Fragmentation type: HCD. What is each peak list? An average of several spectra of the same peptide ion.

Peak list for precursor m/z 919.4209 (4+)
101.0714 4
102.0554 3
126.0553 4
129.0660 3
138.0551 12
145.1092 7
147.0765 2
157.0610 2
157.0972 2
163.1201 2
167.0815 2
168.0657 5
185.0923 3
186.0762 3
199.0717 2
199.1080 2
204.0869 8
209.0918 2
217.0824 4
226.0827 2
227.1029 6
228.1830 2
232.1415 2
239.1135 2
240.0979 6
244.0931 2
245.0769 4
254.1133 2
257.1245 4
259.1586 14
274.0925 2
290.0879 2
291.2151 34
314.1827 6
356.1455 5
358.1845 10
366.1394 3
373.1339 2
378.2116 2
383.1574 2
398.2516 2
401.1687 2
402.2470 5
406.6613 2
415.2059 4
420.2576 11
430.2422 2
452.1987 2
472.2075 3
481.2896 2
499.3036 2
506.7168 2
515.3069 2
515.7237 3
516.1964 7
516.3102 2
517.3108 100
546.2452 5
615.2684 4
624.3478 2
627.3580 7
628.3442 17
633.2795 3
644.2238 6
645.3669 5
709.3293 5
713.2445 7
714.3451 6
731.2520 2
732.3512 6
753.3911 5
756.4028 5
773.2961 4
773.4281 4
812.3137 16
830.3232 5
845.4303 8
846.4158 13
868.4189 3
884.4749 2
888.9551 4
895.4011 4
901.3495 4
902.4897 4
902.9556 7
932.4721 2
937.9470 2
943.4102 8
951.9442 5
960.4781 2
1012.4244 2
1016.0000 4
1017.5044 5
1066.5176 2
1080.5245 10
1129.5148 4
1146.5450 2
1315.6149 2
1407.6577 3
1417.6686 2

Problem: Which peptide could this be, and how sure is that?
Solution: [iTRAQ4plex]-SGS[Phospho]GMSVISSSSVDQRLPEEPSSEDEQQPEK[iTRAQ4plex] - 0.95

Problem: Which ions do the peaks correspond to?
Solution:
101.0714 imm Q
102.0554 imm E
145.1092 tag ion
157.0972 int PS-CO
167.0815 int PS-H2O
185.0923 int PS
199.0717 int SE-H2O
199.1080 int PE-CO
209.0918 int PE-H2O
217.0824 int SE
227.1029 int PE
232.1415 b1+
244.0931 int DQ
245.0769 int ED
257.1245 int QQ
259.1586 y3++
291.2151 y1+
314.1827 y4-H2O++
356.1455 int PEE
358.1845 b3-H3PO4+
373.1339 int DEQ
378.2116 y5-H2O++
398.2516 int QRL
401.1687 int EPSS
402.2470 y2-H2O+
415.2059 b4-H3PO4+
420.2576 y2+
499.3036 y3-H2O+
516.1964 int PSSED
517.3108 y3+
546.2452 b5-H3PO4+
627.3580 y4-H2O+
628.3442 y4-NH3+
633.2795 b6-H3PO4+
644.2238 b5+
645.3669 y4+
709.3293 y11++
713.2445 b6-H2O+
731.2520 b6+
732.3512 b7-H3PO4+
756.4028 y5-NH3+
773.4281 y5+
812.3137 b7-H2O+
830.3232 b7+
845.4303 b8-H3PO4+
846.4158 b16-H3PO4++
895.4011 b16++
902.9556 b17-H3PO4++
932.4721 b9-H3PO4+
943.4102 b8+
951.9442 b17++
1012.4244 b9-H2O+
1016.0000 b19-H3PO4++
1017.5044 y7+
1080.5245 b20-H3PO4++
1129.5148 b20++
1146.5450 y8+
1407.6577 b14-H3PO4+
1417.6686 y11+

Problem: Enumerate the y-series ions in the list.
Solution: y1, y2, y3, y4, y5, y7, y8 and y11.